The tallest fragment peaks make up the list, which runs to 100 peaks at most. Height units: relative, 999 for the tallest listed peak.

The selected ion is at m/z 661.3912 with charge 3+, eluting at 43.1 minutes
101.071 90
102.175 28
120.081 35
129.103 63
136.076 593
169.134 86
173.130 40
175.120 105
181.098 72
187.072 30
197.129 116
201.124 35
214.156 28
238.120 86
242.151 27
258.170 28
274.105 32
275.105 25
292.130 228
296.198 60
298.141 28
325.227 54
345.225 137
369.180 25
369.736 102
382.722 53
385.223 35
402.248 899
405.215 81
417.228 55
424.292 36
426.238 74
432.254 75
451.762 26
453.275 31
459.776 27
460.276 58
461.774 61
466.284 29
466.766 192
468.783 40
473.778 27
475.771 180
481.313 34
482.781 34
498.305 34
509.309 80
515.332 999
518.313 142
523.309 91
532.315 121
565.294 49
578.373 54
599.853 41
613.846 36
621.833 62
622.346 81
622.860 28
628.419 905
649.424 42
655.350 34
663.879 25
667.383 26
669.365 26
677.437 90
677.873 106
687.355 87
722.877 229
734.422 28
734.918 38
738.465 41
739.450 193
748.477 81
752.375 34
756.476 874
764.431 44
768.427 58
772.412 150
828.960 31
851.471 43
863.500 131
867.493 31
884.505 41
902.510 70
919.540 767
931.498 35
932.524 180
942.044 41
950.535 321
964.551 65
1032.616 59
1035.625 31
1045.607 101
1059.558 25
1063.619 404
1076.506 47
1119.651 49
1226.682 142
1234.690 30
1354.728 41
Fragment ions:
175.120,y1
345.225,y3
402.248,y4
515.332,y5
258.170,y5^2
628.419,y6
756.476,y7
919.540,y8
460.276,y8^2
1032.616,y9
1119.651,y10
1234.690,y11
942.044,y18^2
197.129,b2
296.198,b3
424.292,b4
481.313,b5
578.373,b6
677.437,b7
748.477,b8
863.500,b9
432.254,b9^2
950.535,b10
475.771,b10^2
1063.619,b11
532.315,b11^2
1226.682,b12
613.846,b12^2
677.873,b13^2
734.422,b14^2
385.223,y4-17
498.305,y5-17
739.450,y7-17
902.510,y8-17
451.762,y8-17^2
884.505,y17-18^2
932.524,b10-18
466.766,b10-18^2
1045.607,b11-18
523.309,b11-18^2
669.365,b13-17^2
169.134,a2
1035.625,a11
173.130,internal SL-28
187.072,internal AD
201.124,internal SL
214.156,internal QL-28
242.151,internal QL
274.105,internal ADS
292.130,internal YQ
325.227,internal PVK
405.215,internal LYQ
101.071,Imm-Q
136.076,Imm-Y
734.918,b14^2 iso1
Top candidate: VPVKGPVADSLYQLIGGLR, 0.99
Formula: C91H152N24O25; Explained intensity: 79%; Backbone bonds with an ion: 17 of 18; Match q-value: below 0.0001; Protein match: Inosine-5'-monophosphate dehydrogenase (guaB, Q72D85); Location: 418-436; Protein's organism: Nitratidesulfovibrio vulgaris; Observed mass: 1981.152 Da

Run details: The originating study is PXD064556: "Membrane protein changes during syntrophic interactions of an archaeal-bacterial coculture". Species listed for the study: Nitratidesulfovibrio vulgaris str. Hildenborough and Methanococcus maripaludis S2. Conditions of this sample: material: whole cells; medium: CCMA medium, anaerobic, 37 °C; time: stationary phase. The protein sample was treated with trypsin for digestion. For these measurements the instrument was Orbitrap Exploris 480 and fragmentation was done by HCD.